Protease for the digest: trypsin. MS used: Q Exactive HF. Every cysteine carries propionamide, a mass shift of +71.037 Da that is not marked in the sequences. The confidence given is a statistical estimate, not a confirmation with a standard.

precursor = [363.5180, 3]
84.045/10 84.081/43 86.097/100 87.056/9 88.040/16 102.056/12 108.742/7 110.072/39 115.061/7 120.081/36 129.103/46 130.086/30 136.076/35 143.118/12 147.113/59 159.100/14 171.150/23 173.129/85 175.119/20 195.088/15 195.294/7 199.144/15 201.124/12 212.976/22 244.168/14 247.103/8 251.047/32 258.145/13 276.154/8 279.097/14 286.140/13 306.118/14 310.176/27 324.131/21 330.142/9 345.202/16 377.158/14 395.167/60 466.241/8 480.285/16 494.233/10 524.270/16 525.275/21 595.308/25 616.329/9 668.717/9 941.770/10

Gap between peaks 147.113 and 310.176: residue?
Observed 163.063, residue mass 163.063, matched to tyrosine (Y).

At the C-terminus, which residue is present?
Lysine (K)

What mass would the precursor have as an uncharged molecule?
(m/z − 1.00728) × 3 = 1087.532 Da.

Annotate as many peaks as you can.
147.113 (y1 +K) | 310.176 (y2 +Y) | 480.285 (y4 +GL) | 595.308 (y5 +D) | 195.088 (b2 +HG) | 324.131 (b3 +E) | 395.167 (b4 +A) | 494.233 (b5 +V) | 129.103 (y1-H2O) | 130.086 (y1-NH3) | 306.118 (b3-H2O) | 377.158 (b4-H2O) | 466.241 (a5) | 286.140 (AVD internal) | 84.045 (Imm-E-H2O) | 84.081 (Imm-K-NH3) | 86.097 (Imm-L/I) | 88.040 (Imm-D) | 102.056 (Imm-E) | 110.072 (Imm-H) | 136.076 (Imm-Y)

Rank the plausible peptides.
- HGEAVDGLYK: 99%

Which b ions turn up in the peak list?
b2, b3, b4 and b5.

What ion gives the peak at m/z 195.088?
The ion b2 accounts for m/z 195.088: the first 2 residues (HG), charge 1+.

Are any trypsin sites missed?
Count: 0.